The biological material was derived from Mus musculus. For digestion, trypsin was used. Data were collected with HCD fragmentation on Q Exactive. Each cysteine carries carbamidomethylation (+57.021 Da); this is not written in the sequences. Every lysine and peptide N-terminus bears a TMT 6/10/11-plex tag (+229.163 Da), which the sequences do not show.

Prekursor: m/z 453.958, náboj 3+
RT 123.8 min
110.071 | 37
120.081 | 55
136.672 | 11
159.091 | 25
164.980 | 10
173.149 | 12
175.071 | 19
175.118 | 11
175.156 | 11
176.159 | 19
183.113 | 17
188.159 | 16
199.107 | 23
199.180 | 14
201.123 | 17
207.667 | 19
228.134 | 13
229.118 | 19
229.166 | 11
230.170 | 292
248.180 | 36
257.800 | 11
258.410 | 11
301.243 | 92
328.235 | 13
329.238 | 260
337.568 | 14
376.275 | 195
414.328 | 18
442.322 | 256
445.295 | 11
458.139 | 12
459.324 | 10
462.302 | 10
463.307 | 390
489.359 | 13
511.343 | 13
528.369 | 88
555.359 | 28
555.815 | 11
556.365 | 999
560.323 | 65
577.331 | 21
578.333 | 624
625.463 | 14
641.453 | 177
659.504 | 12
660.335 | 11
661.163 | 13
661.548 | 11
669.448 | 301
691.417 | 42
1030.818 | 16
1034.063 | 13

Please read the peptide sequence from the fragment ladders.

With a charge of 3+, the precursor at m/z 453.958 amounts to 1358.852 Da as a neutral molecule.

y ions read from the C-terminal end; the starting point is water plus a proton (19.018):
y1 376.275: +357.257 = K(+229.16)
y2 463.307: +87.032 = S
y3 578.333: +115.026 = D
y4 691.417: +113.084 = L/I
Subtract the last y ion from the whole peptide (MH+): 668.44 = a gap, not read here

Stepping through the b ions from the N-terminus, beginning from a proton (1.007):
b1 329.238: +328.231 = V with the terminal +229.16
b2 442.322: +113.084 = L/I
b3 556.365: +114.043 = N
b4 669.448: +113.083 = L/I

The match is VINLIDSK (calculated mass 1358.854 Da). Note that the steps do not separate L from I.

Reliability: 0.99
Peaks accounted for: 376.275 y1; 463.307 y2; 578.333 y3; 691.417 y4; 329.238 b1; 442.322 b2; 556.365 b3; 669.448 b4; 445.295 y2-H2O; 560.323 y3-H2O; 301.243 a1; 414.328 a2; 528.369 a3; 641.453 a4; 201.123 ID-CO internal; 228.134 IN internal; 229.118 ID internal; 230.170 cleaved tag